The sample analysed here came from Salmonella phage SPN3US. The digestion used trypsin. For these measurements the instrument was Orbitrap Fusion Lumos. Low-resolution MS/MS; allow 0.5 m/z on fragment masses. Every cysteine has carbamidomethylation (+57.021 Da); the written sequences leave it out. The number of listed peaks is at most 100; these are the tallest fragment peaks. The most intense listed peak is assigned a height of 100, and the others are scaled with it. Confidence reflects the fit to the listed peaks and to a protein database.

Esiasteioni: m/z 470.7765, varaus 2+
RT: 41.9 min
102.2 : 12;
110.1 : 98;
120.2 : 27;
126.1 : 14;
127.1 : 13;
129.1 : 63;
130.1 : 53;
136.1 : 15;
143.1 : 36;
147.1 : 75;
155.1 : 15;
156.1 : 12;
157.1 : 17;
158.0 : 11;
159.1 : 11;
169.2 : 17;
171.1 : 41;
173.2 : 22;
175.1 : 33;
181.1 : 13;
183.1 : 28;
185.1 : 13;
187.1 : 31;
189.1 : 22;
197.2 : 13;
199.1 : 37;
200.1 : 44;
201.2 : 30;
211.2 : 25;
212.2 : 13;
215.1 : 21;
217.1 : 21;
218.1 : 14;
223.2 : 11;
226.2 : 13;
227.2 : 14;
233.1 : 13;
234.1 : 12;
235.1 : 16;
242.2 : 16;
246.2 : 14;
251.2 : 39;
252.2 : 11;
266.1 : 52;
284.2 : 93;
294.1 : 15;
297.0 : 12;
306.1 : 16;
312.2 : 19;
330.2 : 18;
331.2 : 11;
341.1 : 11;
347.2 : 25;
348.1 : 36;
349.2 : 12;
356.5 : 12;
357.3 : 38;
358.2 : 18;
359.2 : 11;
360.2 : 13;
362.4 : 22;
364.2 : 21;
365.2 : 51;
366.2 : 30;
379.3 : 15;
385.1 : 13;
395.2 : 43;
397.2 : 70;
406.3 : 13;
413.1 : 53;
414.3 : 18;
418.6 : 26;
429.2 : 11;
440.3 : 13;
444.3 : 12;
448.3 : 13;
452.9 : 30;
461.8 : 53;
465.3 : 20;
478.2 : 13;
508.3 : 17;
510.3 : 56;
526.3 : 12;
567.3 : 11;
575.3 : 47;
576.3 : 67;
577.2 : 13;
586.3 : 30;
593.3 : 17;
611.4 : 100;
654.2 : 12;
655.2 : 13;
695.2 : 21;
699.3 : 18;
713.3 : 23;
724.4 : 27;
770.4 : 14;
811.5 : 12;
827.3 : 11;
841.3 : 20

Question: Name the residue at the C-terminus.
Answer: Lysine, i.e. K.

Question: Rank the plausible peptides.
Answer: ESLTLLHK
Certainty: 99%

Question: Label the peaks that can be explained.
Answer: y1 +K 147.1, y2 +H 284.2, y3 +L 397.2, y4 +L 510.3, y5 +T 611.4, y7 +SL 811.5, b2 +ES 217.1, b3 +L 330.2, y1-H2O 129.1, y2-H2O 266.1, y3-H2O 379.3, b2-H2O 199.1, b3-H2O 312.2, b5-H2O 526.3, a2 189.1, prec-H2O++ 461.8, Imm-H 110.1